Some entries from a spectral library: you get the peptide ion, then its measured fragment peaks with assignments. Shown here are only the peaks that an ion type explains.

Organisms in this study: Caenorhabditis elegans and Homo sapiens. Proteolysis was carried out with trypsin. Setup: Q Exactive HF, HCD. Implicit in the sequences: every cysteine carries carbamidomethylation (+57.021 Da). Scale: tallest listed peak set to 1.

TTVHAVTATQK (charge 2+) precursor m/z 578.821
<peaks>
m/z 84.05 intensiteit 0.240 = imm. Q-17
m/z 84.08 intensiteit 0.499 = imm. K-17
m/z 101.07 intensiteit 0.424 = imm. Q
m/z 110.07 intensiteit 0.953 = imm. H
m/z 129.10 intensiteit 1.000 = y1-18
m/z 130.09 intensiteit 0.535 = y1-17
m/z 147.11 intensiteit 0.851 = y1
m/z 185.09 intensiteit 0.445 = b2-18
m/z 203.10 intensiteit 0.319 = b2
m/z 209.10 intensiteit 0.255 = internal HA
m/z 230.11 intensiteit 0.132 = internal TQ
m/z 237.13 intensiteit 0.217 = internal VH
m/z 257.16 intensiteit 0.122 = y2-18
m/z 258.14 intensiteit 0.337 = y2-17
m/z 275.17 intensiteit 0.120 = y2
m/z 284.16 intensiteit 0.131 = b3-18
m/z 308.17 intensiteit 0.137 = internal VHA
m/z 376.22 intensiteit 0.165 = y3
m/z 411.24 intensiteit 0.132 = a4
m/z 428.24 intensiteit 0.732 = y8^2+
m/z 439.23 intensiteit 0.193 = b4
m/z 510.27 intensiteit 0.239 = b5
m/z 548.30 intensiteit 0.221 = y5
m/z 609.34 intensiteit 0.131 = b6
m/z 647.38 intensiteit 0.178 = y6
m/z 718.41 intensiteit 0.420 = y7
m/z 855.47 intensiteit 0.233 = y8
</peaks>
Conf.: 99%

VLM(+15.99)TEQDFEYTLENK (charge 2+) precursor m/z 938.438
<peaks>
m/z 129.10 intensiteit 1.000 = y1-18
m/z 130.09 intensiteit 0.326 = y1-17
m/z 136.08 intensiteit 0.546 = imm. Y
m/z 147.11 intensiteit 0.934 = y1
m/z 185.17 intensiteit 0.745 = a2
m/z 213.16 intensiteit 0.766 = b2
m/z 261.16 intensiteit 0.760 = y2
m/z 360.20 intensiteit 0.370 = b3
m/z 372.19 intensiteit 0.340 = y3-18
m/z 390.20 intensiteit 0.290 = y3
m/z 503.28 intensiteit 0.361 = y4
m/z 604.33 intensiteit 0.459 = y5
m/z 767.40 intensiteit 0.398 = y6
m/z 1043.50 intensiteit 0.318 = y8
m/z 1158.53 intensiteit 0.351 = y9
</peaks>
Conf.: 99%

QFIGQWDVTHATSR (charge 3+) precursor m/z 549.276
<peaks>
m/z 120.08 intensiteit 1.000 = imm. F
m/z 159.09 intensiteit 0.892 = imm. W
m/z 175.12 intensiteit 0.713 = y1
m/z 248.14 intensiteit 0.626 = a2
m/z 258.12 intensiteit 0.442 = b2-18
m/z 286.15 intensiteit 0.592 = y5^2+
m/z 336.68 intensiteit 0.372 = y6^2+
m/z 363.20 intensiteit 0.351 = y3
m/z 434.23 intensiteit 0.783 = y4
m/z 528.25 intensiteit 0.330 = y9-17^2+
m/z 571.30 intensiteit 0.706 = y5
m/z 771.41 intensiteit 0.574 = y7
m/z 886.44 intensiteit 0.648 = y8
m/z 1072.51 intensiteit 0.600 = y9
</peaks>
Conf.: 99%

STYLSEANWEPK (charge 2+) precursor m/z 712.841
<peaks>
m/z 129.10 intensiteit 0.074 = y1-18
m/z 136.08 intensiteit 1.000 = imm. Y
m/z 147.11 intensiteit 0.079 = y1
m/z 161.09 intensiteit 0.097 = a2
m/z 171.08 intensiteit 0.061 = b2-18
m/z 189.09 intensiteit 0.128 = b2
m/z 226.15 intensiteit 0.044 = y2-18
m/z 237.12 intensiteit 0.044 = internal TY-28
m/z 244.17 intensiteit 0.297 = y2
m/z 249.16 intensiteit 0.166 = internal YL-28
m/z 265.12 intensiteit 0.034 = internal TY
m/z 277.15 intensiteit 0.045 = internal YL
m/z 301.13 intensiteit 0.032 = internal NW
m/z 334.14 intensiteit 0.374 = b3-18
m/z 352.15 intensiteit 0.099 = b3
m/z 355.20 intensiteit 0.116 = y3-18
m/z 373.21 intensiteit 0.040 = y3
m/z 402.16 intensiteit 0.040 = internal SEAN
m/z 501.21 intensiteit 0.029 = internal EANW
m/z 559.29 intensiteit 0.031 = y4
m/z 673.33 intensiteit 0.037 = y5
m/z 744.37 intensiteit 0.073 = y6
m/z 873.41 intensiteit 0.059 = y7
m/z 960.44 intensiteit 0.317 = y8
m/z 1073.52 intensiteit 0.092 = y9
m/z 1236.58 intensiteit 0.032 = y10
</peaks>
Conf.: 99%

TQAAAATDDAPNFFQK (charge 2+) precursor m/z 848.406
<peaks>
m/z 120.08 intensiteit 0.237 = imm. F
m/z 129.10 intensiteit 0.268 = y1-18
m/z 130.09 intensiteit 0.173 = y1-17
m/z 143.08 intensiteit 0.159 = internal AA
m/z 147.11 intensiteit 0.299 = y1
m/z 212.10 intensiteit 0.218 = b2-18
m/z 214.12 intensiteit 0.141 = internal AAA
m/z 230.11 intensiteit 1.000 = b2
m/z 257.16 intensiteit 0.144 = y2-18
m/z 258.14 intensiteit 0.181 = y2-17
m/z 275.17 intensiteit 0.168 = y2
m/z 283.14 intensiteit 0.138 = b3-18
m/z 301.15 intensiteit 0.617 = b3
m/z 359.17 intensiteit 0.154 = internal PNF
m/z 372.19 intensiteit 0.218 = b4
m/z 422.24 intensiteit 0.156 = y3
m/z 780.40 intensiteit 0.512 = y6
m/z 851.44 intensiteit 0.212 = y7
m/z 1182.55 intensiteit 0.232 = y10
m/z 1253.59 intensiteit 0.219 = y11
m/z 1324.61 intensiteit 0.172 = y12
</peaks>
Conf.: 99%